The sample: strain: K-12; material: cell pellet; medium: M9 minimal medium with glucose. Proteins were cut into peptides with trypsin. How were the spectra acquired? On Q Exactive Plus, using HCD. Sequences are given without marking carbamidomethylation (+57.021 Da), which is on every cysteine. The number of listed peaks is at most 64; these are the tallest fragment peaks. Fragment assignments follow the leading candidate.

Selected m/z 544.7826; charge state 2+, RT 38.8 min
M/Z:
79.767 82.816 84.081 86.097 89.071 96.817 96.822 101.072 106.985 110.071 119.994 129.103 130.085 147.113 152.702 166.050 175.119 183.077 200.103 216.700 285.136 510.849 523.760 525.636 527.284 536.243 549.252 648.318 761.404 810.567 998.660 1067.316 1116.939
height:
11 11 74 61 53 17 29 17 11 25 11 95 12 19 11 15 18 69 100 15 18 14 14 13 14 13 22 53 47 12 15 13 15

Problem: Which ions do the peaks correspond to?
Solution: 84.081: immonium K-NH3 | 86.097: immonium L/I | 101.072: immonium Q | 129.103: y1-H2O | 130.085: y1-NH3 | 147.113: y1 | 183.077: b2-NH3 | 200.103: b2 | 549.252: y5 | 648.318: y6 | 761.404: y7

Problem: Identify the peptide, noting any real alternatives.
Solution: AQQIVDATDK [confident]

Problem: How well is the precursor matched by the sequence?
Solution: We calculate m/z 544.7828, so the error is -0.3 ppm.

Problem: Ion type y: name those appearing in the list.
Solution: y1, y5, y6 and y7.

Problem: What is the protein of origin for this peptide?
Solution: Transaldolase B (talB, P0A871), residues 67 to 76.